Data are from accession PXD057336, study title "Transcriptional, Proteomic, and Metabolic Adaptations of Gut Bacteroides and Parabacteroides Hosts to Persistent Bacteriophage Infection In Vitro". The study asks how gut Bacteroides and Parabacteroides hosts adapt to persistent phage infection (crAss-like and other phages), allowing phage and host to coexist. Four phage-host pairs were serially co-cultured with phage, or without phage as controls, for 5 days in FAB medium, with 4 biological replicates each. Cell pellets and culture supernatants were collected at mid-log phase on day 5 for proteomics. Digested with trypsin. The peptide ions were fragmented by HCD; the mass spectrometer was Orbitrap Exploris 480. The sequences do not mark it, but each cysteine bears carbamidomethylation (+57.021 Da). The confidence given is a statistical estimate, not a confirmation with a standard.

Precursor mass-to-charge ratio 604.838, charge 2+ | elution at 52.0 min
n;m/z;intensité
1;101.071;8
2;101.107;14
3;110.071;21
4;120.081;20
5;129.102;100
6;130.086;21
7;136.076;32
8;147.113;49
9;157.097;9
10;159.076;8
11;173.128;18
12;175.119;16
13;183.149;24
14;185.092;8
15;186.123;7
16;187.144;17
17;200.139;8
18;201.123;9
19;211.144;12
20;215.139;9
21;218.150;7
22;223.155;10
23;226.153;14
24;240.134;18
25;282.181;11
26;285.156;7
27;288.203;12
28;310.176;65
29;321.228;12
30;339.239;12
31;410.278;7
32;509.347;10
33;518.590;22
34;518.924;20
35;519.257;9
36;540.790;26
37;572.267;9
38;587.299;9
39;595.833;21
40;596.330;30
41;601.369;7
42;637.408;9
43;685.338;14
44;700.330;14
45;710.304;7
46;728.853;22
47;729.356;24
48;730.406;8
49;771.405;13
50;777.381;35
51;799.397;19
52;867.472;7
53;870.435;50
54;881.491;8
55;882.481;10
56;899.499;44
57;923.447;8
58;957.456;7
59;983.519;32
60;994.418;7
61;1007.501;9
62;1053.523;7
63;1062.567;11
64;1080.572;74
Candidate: KPIAVQFDYK
Estimated confidence: 0.99
Formula: C58H89N13O15; Calculated monoisotopic mass: 1207.6601 Da; Bond coverage: 8 of 9; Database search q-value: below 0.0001
Identified fragments:
147.11,y1
310.18,y2
572.27,y4
700.33,y5
799.40,y6
870.44,y7
983.52,y8
1080.57,y9
540.79,y9^2+
226.15,b2
339.24,b3
410.28,b4
509.35,b5
637.41,b6
899.50,b8
1062.57,b9
129.10,y1-H2O
130.09,y1-NH3
321.23,b3-H2O
881.49,b8-H2O
101.11,a1
595.83,prec-H2O^2+
183.15,int(PI-CO)
211.14,int(PI)
282.18,int(PIA)
101.07,imm Q
120.08,imm F
136.08,imm Y
596.33,prec-H2O^2+ 13C